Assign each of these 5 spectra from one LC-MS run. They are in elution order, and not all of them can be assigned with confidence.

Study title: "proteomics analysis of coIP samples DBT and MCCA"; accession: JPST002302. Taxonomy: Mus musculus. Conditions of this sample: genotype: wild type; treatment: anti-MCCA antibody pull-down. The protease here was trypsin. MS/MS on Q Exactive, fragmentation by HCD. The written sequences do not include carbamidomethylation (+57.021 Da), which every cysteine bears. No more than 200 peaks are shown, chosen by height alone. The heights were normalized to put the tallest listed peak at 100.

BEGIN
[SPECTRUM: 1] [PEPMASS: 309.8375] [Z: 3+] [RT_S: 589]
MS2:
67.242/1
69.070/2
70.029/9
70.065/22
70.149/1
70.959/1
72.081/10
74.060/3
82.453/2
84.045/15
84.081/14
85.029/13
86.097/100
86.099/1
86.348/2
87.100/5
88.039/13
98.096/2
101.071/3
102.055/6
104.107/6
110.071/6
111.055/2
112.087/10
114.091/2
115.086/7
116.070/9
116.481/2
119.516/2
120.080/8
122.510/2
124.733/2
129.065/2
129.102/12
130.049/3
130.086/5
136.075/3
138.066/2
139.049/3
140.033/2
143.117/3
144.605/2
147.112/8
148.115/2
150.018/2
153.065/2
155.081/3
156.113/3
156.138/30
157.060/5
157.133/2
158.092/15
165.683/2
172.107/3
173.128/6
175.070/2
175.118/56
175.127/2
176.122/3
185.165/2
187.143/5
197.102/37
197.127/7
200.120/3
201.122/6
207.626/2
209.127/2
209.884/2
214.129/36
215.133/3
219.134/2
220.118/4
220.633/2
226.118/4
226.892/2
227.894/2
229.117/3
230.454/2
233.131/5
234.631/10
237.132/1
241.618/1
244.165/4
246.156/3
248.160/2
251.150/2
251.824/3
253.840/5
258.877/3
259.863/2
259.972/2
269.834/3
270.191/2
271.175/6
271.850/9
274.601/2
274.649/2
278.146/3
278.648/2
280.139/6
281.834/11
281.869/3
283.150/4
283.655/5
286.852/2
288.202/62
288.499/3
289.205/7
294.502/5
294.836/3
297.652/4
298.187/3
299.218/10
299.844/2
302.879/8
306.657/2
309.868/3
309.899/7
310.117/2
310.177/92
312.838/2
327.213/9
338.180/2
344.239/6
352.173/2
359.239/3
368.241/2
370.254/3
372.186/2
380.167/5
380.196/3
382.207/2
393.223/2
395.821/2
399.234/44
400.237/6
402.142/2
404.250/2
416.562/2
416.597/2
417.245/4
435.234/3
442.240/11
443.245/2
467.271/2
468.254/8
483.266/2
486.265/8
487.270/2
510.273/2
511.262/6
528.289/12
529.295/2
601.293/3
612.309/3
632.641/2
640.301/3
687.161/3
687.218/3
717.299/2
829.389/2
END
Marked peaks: -
Call: unidentified
Neutral mass: 926.491 Da

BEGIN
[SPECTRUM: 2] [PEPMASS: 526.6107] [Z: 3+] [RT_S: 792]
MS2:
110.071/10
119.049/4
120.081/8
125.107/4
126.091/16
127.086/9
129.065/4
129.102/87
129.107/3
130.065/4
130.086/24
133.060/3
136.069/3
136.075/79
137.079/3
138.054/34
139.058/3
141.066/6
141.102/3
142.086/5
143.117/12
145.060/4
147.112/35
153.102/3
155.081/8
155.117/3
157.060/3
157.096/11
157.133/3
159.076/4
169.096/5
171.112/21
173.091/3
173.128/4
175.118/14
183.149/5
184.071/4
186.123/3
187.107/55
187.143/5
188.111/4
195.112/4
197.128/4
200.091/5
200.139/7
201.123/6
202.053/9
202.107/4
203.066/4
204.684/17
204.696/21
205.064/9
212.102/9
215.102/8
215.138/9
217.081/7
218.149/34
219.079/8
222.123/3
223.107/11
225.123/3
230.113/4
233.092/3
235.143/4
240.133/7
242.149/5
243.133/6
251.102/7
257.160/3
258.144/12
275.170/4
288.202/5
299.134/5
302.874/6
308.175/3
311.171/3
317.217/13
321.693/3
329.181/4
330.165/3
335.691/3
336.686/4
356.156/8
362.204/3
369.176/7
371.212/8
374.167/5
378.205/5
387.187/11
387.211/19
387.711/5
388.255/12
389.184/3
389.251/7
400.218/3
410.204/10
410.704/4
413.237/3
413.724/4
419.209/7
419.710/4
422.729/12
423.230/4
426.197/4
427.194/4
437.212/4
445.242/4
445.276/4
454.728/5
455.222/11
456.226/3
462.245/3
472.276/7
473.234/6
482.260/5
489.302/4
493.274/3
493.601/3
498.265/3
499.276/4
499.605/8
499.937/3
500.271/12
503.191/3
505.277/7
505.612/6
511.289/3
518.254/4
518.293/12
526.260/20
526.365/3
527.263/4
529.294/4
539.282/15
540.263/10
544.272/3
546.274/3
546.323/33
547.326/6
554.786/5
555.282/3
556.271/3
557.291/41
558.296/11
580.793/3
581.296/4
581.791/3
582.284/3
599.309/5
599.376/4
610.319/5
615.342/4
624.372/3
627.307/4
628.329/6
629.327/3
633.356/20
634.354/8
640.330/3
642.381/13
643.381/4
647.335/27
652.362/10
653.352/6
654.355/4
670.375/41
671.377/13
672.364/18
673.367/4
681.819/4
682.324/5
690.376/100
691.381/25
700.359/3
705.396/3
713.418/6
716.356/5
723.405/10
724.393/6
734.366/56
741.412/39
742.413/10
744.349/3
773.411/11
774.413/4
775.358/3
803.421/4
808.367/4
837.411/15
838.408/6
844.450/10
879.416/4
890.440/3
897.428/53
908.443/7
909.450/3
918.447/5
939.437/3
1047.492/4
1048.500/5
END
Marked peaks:
y1 +K: 147.112
y2 +A: 218.149
y3 +V: 317.217
y4 +A: 388.255
y5 +T: 489.302
y6 +G: 546.323
y7 +S: 633.356
y8 +G: 690.376
y9 +M[Oxidation]: 837.411
y9++: 419.209
y10 +A: 908.443
y10++: 454.728
b1 +[Acetyl]-K: 171.112
b2 +S: 258.144
b3 +E: 387.187
b4 +I: 500.271
b5 +G: 557.291
b6 +I: 670.375
b6++: 335.691
b7 +A: 741.412
b7++: 371.212
b9++ +M[Oxidation]G: 473.234
b15++: 716.356
y1-H2O: 129.102
y1-NH3: 130.086
y2-H2O: 200.139
y2-NH3: 201.123
y5-NH3: 472.276
y6-NH3: 529.294
y7-H2O: 615.342
y7-H2O++: 308.175
y8-H2O: 672.364
y8-H2O++: 336.686
y9-CH4SO: 773.411
y9-CH4SO++: 387.211
y9-H2O++: 410.204
y10-CH4SO: 844.450
y10-H2O: 890.440
y10-CH4SO++: 422.729
b2-H2O: 240.133
b3-H2O: 369.176
b4-H2O: 482.260
b5-H2O: 539.282
b5-NH3: 540.263
b6-H2O: 652.362
b6-NH3: 653.352
b7-H2O: 723.405
b7-NH3: 724.393
b7-H2O++: 362.204
a1: 143.117
a6: 642.381
a7: 713.418
p-CH4SO+++: 505.277
int(GT-H2O): 141.066
int(GS): 145.060
int(TA-H2O): 155.081
int(GT): 159.076
int(TA): 173.091
int(M[Oxidation]G): 205.064
int(GTA-H2O): 212.102
int(EI-CO): 215.138
int(SE): 217.081
int(AM[Oxidation]): 219.079
int(EI-H2O): 225.123
int(GTA): 230.113
int(GIA): 242.149
int(EI): 243.133
int(GTAV): 329.181
int(SEI): 330.165
int(GIAM[Oxidation]): 389.184
int(EIGI): 413.237
y9-CH4SO++ iso1: 387.711
y9-H2O++ iso1: 410.704
y9++ iso1: 419.710
y10-CH4SO++ iso1: 423.230
p-CH4SO+++ iso1: 505.612
y6 iso1: 547.326
b5 iso1: 558.296
y7 iso1: 634.354
a6 iso1: 643.381
b6-NH3 iso1: 654.355
b6 iso1: 671.377
y8-H2O iso1: 673.367
y8 iso1: 691.381
b7 iso1: 742.413
y9-CH4SO iso1: 774.413
y9 iso1: 838.408
y10 iso1: 909.450
Call: [Acetyl]-KSEIGIAM[Oxidation]GSGTAVAK
Probability: 98%
Monoisotopic mass: 1576.8131 Da | Share of listed intensity explained: 56% | Bonds covered: 15 of 15 | Neutral mass: 1576.810 Da

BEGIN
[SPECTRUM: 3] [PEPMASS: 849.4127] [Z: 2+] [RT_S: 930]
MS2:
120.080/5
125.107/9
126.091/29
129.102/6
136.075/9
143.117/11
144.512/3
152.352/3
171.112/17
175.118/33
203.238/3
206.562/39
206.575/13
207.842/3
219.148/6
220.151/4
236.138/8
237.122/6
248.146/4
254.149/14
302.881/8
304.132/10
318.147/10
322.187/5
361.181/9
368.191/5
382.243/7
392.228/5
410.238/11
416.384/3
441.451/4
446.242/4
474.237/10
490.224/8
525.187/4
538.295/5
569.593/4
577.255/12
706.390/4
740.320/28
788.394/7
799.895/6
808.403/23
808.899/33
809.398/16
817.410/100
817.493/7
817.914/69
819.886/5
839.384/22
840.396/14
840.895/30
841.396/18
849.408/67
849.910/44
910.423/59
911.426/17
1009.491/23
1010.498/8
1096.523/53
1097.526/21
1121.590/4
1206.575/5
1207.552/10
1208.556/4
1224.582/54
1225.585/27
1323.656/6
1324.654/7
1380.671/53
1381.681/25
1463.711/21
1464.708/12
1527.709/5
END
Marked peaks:
y1 +R: 175.118
y3 +AD: 361.181
y4 +E: 490.224
y5 +S: 577.255
y6 +Y: 740.320
y7 +V: 839.384
y8 +A: 910.423
y9 +V: 1009.491
y10 +S: 1096.523
y11 +Q: 1224.582
y12 +V: 1323.656
y13 +G: 1380.671
y14 +M[Oxidation]: 1527.709
b2 +K[Acetyl]M[Oxidation]: 318.147
b4 +GV: 474.237
b7 +QSV: 788.394
y11-H2O: 1206.575
y11-NH3: 1207.552
y14-CH4SO: 1463.711
b2-CH4SO: 254.149
b4-CH4SO: 410.238
b5-CH4SO: 538.295
a1: 143.117
a4: 446.242
p-CH4SO++: 817.410
p-NH3++: 840.895
p++: 849.408
int(VA): 171.112
int(M[Oxidation]GV): 304.132
K(ac)-NH3 immonium: 126.091
Y immonium: 136.075
p-CH4SO++ iso1: 817.914
p-NH3++ iso1: 841.396
p++ iso1: 849.910
y8 iso1: 911.426
y9 iso1: 1010.498
y10 iso1: 1097.526
y11-NH3 iso1: 1208.556
y11 iso1: 1225.585
y12 iso1: 1324.654
y13 iso1: 1381.681
y14-CH4SO iso1: 1464.708
Call: K[Acetyl]M[Oxidation]GVQSVAVYSEADR
Probability: 80%
Also possible: [Acetyl]-KM[Oxidation]GVQSVAVYSEADR (20%)
Neutral mass: 1696.811 Da

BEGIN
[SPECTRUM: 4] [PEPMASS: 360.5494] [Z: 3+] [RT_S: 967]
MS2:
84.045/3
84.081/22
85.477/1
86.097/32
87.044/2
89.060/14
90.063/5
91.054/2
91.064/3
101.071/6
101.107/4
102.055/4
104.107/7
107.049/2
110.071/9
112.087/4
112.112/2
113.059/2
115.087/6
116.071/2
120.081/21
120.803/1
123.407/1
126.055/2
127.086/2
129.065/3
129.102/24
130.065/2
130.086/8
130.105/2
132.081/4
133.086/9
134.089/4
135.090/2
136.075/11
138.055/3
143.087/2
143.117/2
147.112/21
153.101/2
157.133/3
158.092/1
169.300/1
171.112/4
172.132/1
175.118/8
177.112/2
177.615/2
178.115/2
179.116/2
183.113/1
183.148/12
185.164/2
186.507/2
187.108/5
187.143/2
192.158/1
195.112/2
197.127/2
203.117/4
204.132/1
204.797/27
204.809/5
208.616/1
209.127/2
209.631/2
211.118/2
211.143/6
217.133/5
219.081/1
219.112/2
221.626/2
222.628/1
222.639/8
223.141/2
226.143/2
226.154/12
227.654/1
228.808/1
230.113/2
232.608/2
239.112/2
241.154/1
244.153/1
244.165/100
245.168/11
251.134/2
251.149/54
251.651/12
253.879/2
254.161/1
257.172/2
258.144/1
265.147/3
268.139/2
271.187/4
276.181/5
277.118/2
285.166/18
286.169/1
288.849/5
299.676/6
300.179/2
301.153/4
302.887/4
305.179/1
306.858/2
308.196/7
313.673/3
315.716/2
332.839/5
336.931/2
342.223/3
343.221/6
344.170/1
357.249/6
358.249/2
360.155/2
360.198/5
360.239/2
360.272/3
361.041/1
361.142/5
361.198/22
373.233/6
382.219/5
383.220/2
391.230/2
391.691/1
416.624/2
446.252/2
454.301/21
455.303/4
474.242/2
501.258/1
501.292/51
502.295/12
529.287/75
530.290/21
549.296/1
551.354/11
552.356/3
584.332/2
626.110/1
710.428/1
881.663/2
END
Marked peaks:
y1 +K: 147.112
y2 +P: 244.165
y3 +L: 357.249
y4 +P: 454.301
y4++: 227.654
y5 +P: 551.354
y5++: 276.181
b2 +GA: 129.065
b3 +R: 285.166
b3++: 143.087
b4 +P: 382.219
b5 +F: 529.287
b5++: 265.147
b6++ +P: 313.673
y1-H2O: 129.102
y1-NH3: 130.086
y2-H2O: 226.154
b3-NH3: 268.139
a2: 101.071
a3: 257.172
a5: 501.292
int(PL-CO): 183.148
int(PP): 195.112
int(PL): 211.143
int(RP): 254.161
int(PPL): 308.196
K-NH3 immonium: 84.081
L/I immonium: 86.097
K immonium: 101.107
R-NH3 immonium: 112.087
F immonium: 120.081
y1-H2O iso1: 130.105
y2 iso1: 245.168
b3 iso1: 286.169
y3 iso1: 358.249
b4 iso1: 383.220
y4 iso1: 455.303
a5 iso1: 502.295
b5 iso1: 530.290
y5 iso1: 552.356
Call: GARPFPPLPK
Probability: 99%
Monoisotopic mass: 1078.6287 Da | Share of listed intensity explained: 57% | Bonds covered: 8 of 9 | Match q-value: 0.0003 | Neutral mass: 1078.626 Da

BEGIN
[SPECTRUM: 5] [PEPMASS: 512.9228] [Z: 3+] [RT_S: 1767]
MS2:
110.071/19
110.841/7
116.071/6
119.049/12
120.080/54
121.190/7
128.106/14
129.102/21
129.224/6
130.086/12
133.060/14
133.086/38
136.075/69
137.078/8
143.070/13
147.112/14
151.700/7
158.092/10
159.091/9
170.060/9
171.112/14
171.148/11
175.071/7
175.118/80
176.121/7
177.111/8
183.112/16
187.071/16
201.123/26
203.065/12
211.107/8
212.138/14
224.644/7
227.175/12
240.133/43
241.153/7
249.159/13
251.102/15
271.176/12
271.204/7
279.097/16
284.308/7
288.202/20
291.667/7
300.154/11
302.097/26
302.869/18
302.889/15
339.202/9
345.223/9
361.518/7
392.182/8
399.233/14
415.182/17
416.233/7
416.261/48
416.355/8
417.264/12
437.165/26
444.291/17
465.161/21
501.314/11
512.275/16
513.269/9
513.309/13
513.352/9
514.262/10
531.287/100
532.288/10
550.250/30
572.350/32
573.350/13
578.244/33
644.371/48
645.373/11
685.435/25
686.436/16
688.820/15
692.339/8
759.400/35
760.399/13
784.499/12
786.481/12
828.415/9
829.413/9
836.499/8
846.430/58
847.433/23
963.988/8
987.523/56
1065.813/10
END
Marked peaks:
y1 +R: 175.118
y2 +L: 288.202
y3 +Q: 416.261
y4 +D: 531.287
y5 +L: 644.371
y6 +D: 759.400
y7 +S: 846.430
b2 +IG: 171.112
b3 +E: 300.154
b4 +D: 415.182
b5 +Y: 578.244
y1-NH3: 158.092
y2-NH3: 271.176
y3-NH3: 399.233
y7-H2O: 828.415
a5: 550.250
int(GED): 302.097
int(DYI): 392.182
int(GEDY): 465.161
Y immonium: 136.075
Y immonium iso1: 137.078
y1 iso1: 176.121
y3 iso1: 417.264
y4 iso1: 532.288
y5 iso1: 645.373
y6 iso1: 760.399
y7-H2O iso1: 829.413
y7 iso1: 847.433
Call: IGEDYISDLDQLR
Probability: 99%
Monoisotopic mass: 1535.7468 Da | Share of listed intensity explained: 45% | Bonds covered: 11 of 12 | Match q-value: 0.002 | Neutral mass: 1535.747 Da